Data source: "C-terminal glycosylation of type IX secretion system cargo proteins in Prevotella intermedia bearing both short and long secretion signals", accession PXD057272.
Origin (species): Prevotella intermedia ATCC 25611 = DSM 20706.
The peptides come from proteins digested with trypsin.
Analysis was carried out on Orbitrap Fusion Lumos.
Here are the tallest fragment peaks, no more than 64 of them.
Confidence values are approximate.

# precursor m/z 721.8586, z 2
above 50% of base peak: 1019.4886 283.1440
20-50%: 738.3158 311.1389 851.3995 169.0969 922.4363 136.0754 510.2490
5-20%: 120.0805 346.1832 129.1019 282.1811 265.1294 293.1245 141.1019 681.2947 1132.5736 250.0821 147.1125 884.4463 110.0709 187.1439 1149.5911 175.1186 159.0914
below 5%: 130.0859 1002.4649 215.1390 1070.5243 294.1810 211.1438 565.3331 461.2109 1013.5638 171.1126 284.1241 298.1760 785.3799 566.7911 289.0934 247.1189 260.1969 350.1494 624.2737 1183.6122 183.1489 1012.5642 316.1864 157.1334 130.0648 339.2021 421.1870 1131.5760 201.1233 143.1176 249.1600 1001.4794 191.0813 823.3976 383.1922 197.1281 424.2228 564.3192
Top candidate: FYLPALGGYDNGR - 0.99
Monoisotopic mass: 1441.6990 Da
Protein match: Fimbrillin family protein (PIOMA14_I_0379, A0A0S3UHL0)
Taxon: Prevotella intermedia
Specificity: one end was not made by the enzyme
Residues the ladder does not order: F1-Y2, N11-G12
Assigned peaks:
imm F 120.08
imm Y 136.08
internal PA-CO 141.10
internal LG-CO 143.12
internal PA 169.10
internal LG 171.11
y1+ 175.12
internal LP-CO 183.15
internal LP 211.14
internal LPA 282.18
a2+ 283.14
b2-H2O+ 293.12
b2+ 311.14
internal PALG 339.20
y3+ 346.18
b3+ 424.22
y4+ 461.21
y10++ 510.25
y11++ 566.79
y5+ 624.27
y6+ 681.29
y7+ 738.32
y8+ 851.40
y9+ 922.44
y10-H2O+ 1001.48
y10-NH3+ 1002.46
y10+ 1019.49
y11+ 1132.57